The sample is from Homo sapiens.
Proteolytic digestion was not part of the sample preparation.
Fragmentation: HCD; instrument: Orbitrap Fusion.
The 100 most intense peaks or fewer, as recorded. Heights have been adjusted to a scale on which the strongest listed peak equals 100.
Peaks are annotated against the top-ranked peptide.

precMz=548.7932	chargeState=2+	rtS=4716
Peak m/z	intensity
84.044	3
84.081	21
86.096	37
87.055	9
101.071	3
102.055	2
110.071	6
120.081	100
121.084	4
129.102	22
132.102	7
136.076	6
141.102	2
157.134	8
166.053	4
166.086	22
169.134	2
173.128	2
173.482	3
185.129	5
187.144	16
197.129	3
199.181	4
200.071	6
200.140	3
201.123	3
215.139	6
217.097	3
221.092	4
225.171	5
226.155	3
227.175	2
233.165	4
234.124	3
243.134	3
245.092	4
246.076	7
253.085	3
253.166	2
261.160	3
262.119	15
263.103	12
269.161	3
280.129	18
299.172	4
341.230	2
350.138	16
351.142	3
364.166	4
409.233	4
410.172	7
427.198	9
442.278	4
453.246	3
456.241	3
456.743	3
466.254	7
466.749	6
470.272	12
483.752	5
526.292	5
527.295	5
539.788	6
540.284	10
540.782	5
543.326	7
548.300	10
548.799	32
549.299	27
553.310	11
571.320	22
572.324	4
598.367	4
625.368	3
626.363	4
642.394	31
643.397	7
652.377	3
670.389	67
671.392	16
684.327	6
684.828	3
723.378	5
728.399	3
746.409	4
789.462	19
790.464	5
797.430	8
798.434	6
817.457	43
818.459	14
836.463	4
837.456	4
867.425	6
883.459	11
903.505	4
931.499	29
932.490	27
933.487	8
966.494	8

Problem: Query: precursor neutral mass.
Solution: 1095.572 Da; that is (m/z − 1.00728) times 2.

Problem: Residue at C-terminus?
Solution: Phenylalanine, F.

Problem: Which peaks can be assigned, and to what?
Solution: y_1 +F (166.086), y_2 +N (280.129), y_3 +F (427.198), b_3 +RLA (341.230), b_4 +E (470.272), b_5 +T (571.320), b_6 +V (670.389), b_7 +F (817.457), b_7²⁺ (409.233), b_8 +N (931.499), b_8²⁺ (466.254), y_2-H2O (262.119), y_2-NH3 (263.103), y_3-NH3 (410.172), b_2-NH3 (253.166), b_4-NH3 (453.246), b_5-H2O (553.310), b_6-H2O (652.377), a_4 (442.278), a_5 (543.326), a_6 (642.394), a_7 (789.462), a_8 (903.505), prec-H2O²⁺ (539.788), prec-NH3²⁺ (540.284), int. LA-CO (157.134), int. TV-CO (173.128), int. LA (185.129), int. TV (201.123), Imm-E-H2O (84.044), Imm-L/I (86.096), Imm-N (87.055), Imm-E (102.055), Imm-F (120.081), Imm-F iso1 (121.084), prec-NH3²⁺ iso1 (540.782), b_5 iso1 (572.324), a_6 iso1 (643.397), b_6 iso1 (671.392), a_7 iso1 (790.464), b_7 iso1 (818.459)

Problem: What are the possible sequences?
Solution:
1. RLAETVFNF: 99%
Probable co-eluting peptide: TLAKYLM(ox)EL, charge 2, m/z 549.30; its peaks: y_1 (132.102), b_2 (215.139), y_5 (684.327), b_7 (837.456), y_7 (883.459), b_8 (966.494)